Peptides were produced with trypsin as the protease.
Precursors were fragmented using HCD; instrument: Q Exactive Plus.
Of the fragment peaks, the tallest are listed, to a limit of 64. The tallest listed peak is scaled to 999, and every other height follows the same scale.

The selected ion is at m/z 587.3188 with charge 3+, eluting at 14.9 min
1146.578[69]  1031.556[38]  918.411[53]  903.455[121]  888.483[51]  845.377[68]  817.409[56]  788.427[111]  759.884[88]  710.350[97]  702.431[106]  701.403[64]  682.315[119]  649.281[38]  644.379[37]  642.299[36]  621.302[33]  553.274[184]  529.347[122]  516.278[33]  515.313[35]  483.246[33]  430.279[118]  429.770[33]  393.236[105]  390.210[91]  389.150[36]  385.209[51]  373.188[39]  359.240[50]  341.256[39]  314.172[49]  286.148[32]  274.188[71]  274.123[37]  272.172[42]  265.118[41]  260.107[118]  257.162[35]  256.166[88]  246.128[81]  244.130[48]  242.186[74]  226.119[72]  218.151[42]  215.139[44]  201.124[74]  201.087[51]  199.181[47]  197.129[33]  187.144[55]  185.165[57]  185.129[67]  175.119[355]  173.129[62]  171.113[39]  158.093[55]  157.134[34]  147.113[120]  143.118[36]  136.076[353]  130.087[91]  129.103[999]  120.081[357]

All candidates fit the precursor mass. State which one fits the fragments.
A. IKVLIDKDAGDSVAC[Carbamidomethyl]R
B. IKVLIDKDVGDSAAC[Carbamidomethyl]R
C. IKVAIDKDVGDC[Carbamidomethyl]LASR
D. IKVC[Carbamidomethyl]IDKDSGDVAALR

D; IKVC[Carbamidomethyl]IDKDSGDVAALR. Matches (b and y ions) = 5 for A, 5 for B, 5 for C and 14 for D.

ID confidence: 0.99
Assignments:
175.119  y(1)
529.347  y(5)
903.455  y(9)
430.279  y(4)
788.427  y(8)
710.350  y(13)++
759.884  y(14)++
256.166  int(AAL)
242.186  b(2)
1146.578  y(11)
158.093  y(1)-NH3
359.240  y(3)
341.256  b(3)
1031.556  y(10)
644.379  y(6)
389.150  int(C[Carbamidomethyl]ID)
516.278  y(10)++
Likely interfering peptide: FAQHGTFEYEYSQR, charge 3, m/z 588.27; its peaks: y(3) 390.210, y(4) 553.274, b(6) 642.299, y(5) 682.315, y(6) 845.377, b(8) 918.411